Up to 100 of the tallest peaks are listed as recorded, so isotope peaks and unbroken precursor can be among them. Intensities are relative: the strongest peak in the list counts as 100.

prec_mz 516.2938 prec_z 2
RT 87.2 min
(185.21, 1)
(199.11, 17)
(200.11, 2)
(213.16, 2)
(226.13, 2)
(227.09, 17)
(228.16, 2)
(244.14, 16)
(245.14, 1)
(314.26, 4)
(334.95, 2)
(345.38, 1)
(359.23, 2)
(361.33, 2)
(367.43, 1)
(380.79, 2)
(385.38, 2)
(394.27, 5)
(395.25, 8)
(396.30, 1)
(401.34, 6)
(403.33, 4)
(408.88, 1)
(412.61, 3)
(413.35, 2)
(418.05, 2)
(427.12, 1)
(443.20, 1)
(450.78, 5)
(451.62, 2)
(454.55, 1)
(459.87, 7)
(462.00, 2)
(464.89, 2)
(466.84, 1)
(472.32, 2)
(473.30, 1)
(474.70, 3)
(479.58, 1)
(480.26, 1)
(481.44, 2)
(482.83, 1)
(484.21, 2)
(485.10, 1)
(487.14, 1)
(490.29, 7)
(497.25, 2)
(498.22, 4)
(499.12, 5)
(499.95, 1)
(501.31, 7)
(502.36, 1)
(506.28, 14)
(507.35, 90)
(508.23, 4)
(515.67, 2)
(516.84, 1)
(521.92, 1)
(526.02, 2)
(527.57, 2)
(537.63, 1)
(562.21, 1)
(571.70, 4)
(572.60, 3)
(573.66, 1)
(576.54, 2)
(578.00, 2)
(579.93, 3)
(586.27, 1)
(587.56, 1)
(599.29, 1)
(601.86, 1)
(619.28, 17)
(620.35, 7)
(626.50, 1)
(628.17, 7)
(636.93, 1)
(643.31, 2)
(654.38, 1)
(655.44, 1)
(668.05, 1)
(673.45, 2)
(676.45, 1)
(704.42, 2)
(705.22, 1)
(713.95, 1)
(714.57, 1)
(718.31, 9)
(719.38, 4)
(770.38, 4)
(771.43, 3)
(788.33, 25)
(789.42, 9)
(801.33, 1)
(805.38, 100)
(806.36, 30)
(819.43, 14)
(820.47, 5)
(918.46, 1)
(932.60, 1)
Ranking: {"LLSVLM[Oxidation]DPK": 0.99}
PTMs: oxidation on M6
Theoretical neutral mass: 1030.5733 Da
Bond coverage: 7 of 8
Protein: Rho GTPase-activating protein 26 (Arhgap26, Q6ZQ82)
Location: 423-431
Taxon: Mus musculus
Observed mass: 1030.573 Da
Assignments: {"199.11": "a2", "227.09": "b2", "244.14": "y2", "314.26": "b3", "359.23": "y3", "395.25": "b4-H2O", "396.30": "b4-H2O 13C", "403.33": "y7++", "413.35": "b4", "459.87": "y8++", "506.28": "y4", "507.35": "p-H2O++", "619.28": "y5", "620.35": "y5 13C", "718.31": "y6", "719.38": "y6 13C", "770.38": "b7-H2O", "771.43": "b7-H2O 13C", "788.33": "b7 or y7-NH3", "805.38": "y7", "806.36": "y7 13C"}

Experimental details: The sample comes from Mus musculus. Conditions of this sample: material: brain HA immunoprecipitate, HA-MOP gel band; genotype: HA-MOP knock-in (HA-tagged Oprm1); treatment: fentanyl; dose: 300 µg/kg i.p; time: 15 min; extract: anti-HA immunoprecipitation, in-gel tryptic digest. Proteolysis: trypsin. The mass spectrometer used was LTQ Orbitrap Velos, with CID as the fragmentation method. Fragments were measured at unit resolution, so match them within 0.5 m/z.